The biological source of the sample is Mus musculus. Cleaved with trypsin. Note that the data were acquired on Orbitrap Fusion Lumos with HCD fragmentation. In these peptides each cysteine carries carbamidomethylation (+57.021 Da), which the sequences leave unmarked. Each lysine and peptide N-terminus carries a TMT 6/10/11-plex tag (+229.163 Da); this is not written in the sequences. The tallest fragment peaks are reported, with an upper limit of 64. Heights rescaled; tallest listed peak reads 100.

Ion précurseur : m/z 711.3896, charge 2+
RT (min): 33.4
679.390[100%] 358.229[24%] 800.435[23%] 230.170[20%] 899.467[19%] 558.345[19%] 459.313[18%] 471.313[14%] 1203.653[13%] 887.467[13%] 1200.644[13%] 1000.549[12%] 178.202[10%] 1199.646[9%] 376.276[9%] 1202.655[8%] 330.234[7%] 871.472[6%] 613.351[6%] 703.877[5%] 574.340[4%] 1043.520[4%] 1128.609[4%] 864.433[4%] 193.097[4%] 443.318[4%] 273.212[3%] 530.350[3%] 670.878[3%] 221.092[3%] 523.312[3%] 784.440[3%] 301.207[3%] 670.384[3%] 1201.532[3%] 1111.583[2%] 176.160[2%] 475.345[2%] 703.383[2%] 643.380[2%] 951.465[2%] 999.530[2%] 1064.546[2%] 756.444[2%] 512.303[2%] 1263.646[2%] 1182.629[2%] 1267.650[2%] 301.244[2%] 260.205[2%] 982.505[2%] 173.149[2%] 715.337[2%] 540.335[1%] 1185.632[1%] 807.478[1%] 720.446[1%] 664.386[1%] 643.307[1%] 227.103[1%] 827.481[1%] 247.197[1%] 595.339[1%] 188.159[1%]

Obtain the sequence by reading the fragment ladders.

The precursor at m/z 711.3896 with charge 2+ has a neutral mass of 1420.765 Da.

Take water plus a proton (19.018) as the start and read the y series from the C-terminus:
y1 376.276: +357.258 = K(+229.16)
y2 523.312: +147.036 = M(+15.99)
y? 864.433: +341.121 = a gap, left open
y? 951.465: +87.032 = S
y? 1064.546: +113.081 = L/I
The last y ion falls 357.23 short of MH+, which corresponds to Q with the terminal +229.16

Beginning at a proton (1.007), read the b ions from the N-terminus:
b1 358.229: +357.222 = Q with the terminal +229.16
b2 471.313: +113.084 = L/I
b3 558.345: +87.032 = S
b5 784.440: +226.095 = possibly E + P (order not shown)
b6 899.467: +115.027 = D
From the last b ion to the whole peptide (MH+ - H2O): 504.29 = possibly K(+229.16) + M(+15.99) (order not shown)

Sequence with mass gaps: QLS(226.095 Da)DM[Oxidation]K. Read L as L or I.

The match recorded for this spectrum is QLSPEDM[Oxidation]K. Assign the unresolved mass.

226.095: PE, 226.095 by calculation
The whole peptide comes to 1420.764 Da, against 1420.765 measured.

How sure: 99%
What each peak is:
376.276: y_1 +K
523.312: y_2 +M[Oxidation]
864.433: y_5 +PED
951.465: y_6 +S
1064.546: y_7 +L
358.229: b_1 +Q
471.313: b_2 +L
558.345: b_3 +S
784.440: b_5 +PE
899.467: b_6 +D
459.313: y_2-CH4SO
574.340: y_3-CH4SO
703.383: y_4-CH4SO
800.435: y_5-CH4SO
887.467: y_6-CH4SO
1000.549: y_7-CH4SO
540.335: b_3-H2O
982.505: b_7-CH4SO
330.234: a_1
443.318: a_2
530.350: a_3
756.444: a_5
871.472: a_6
679.390: p-CH4SO 2+
230.170: whole tag